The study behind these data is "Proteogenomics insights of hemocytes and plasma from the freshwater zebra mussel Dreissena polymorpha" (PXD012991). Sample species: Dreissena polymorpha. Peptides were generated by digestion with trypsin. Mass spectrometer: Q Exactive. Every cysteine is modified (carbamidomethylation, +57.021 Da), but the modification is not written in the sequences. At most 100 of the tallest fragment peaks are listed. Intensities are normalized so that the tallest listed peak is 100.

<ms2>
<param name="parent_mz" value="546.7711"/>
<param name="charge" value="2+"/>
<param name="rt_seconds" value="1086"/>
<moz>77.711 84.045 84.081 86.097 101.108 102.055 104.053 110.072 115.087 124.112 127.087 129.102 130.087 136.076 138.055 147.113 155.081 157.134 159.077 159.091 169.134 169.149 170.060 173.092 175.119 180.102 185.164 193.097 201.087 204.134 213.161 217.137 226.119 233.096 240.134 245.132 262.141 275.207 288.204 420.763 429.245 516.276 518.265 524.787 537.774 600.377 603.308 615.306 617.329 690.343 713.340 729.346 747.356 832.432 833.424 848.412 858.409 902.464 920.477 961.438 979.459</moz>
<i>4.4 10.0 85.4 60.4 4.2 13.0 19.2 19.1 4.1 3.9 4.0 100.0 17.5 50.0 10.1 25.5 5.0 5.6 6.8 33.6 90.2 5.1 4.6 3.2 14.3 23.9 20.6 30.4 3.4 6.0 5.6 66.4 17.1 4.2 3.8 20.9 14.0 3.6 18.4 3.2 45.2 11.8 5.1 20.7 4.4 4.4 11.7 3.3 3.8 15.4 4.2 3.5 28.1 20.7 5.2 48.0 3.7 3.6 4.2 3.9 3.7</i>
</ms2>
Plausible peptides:
1. LMTGSSSPQGK - firm
Mods: none | Calculated mass: 1091.5281 Da | Precursor mass error: -0.4 ppm | Cleavages seen: 9 of 10 | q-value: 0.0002 | Protein match: Uncharacterized protein (DPMN_121836, A0A9D4GNJ1) | Protein's organism: Dreissena polymorpha | Neutral mass: 1091.528 Da
Annotated peaks: 84.045 is Imm-Q-NH3, 84.081 is Imm-K-NH3, 86.097 is Imm-L/I, 101.108 is Imm-K, 104.053 is Imm-M, 129.102 is y1-H2O, 130.087 is y1-NH3, 147.113 is y1, 204.134 is y2, 217.137 is a2, 245.132 is b2, 429.245 is y4, 516.276 is y5, 537.774 is parent-H2O(2+), 603.308 is y6, 690.343 is y7, 729.346 is y8-H2O, 747.356 is y8, 848.412 is y9, 961.438 is y10-H2O, 979.459 is y10